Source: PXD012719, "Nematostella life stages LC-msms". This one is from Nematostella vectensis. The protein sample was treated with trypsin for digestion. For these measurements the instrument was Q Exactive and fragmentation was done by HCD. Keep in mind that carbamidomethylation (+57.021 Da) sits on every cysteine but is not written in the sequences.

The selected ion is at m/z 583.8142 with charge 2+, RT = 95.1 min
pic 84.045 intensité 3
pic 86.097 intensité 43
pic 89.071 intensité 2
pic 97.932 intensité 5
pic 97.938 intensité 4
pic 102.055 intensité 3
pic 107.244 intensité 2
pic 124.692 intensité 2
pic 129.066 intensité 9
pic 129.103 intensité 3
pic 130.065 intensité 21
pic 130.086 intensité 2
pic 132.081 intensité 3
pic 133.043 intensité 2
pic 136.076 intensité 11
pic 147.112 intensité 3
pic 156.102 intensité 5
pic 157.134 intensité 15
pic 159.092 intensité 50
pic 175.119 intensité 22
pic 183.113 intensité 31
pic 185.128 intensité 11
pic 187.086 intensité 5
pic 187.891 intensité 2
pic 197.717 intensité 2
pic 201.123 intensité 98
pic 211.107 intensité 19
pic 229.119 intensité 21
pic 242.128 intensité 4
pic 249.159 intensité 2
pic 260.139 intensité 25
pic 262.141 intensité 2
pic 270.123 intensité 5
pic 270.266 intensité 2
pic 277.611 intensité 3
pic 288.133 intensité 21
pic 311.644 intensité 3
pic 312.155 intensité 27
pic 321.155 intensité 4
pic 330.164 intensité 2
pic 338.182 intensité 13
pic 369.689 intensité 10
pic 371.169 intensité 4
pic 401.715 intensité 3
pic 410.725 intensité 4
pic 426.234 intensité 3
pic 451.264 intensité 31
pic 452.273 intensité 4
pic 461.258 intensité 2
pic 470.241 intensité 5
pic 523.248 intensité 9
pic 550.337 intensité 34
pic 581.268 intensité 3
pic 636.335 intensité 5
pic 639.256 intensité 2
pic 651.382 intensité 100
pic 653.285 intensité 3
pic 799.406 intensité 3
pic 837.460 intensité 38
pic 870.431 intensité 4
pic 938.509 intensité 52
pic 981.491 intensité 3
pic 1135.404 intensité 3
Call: EVTWTVLYR, confident, 99%
Chemical formula: C55H83N13O15
Calculated mass: 1165.6132 Da
Precursor mass error: +0.6 ppm
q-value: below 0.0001
Order taken from the database: E1-V2
Fragment matches: y_1 175.119; y_2 338.182; y_3 451.264; y_4 550.337; y_5 651.382; y_6 837.460; y_7 938.509; b_2 229.119; b_3 330.164; y_2-NH3 321.155; y_6-NH3 2+ 410.725; b_2-H2O 211.107; b_3-H2O 312.155; a_1 102.055; a_2 201.123; TW-CO internal 260.139; TW-H2O internal 270.123; TW internal 288.133; immonium E-H2O 84.045; immonium L/I 86.097; immonium Y 136.076; immonium W 159.092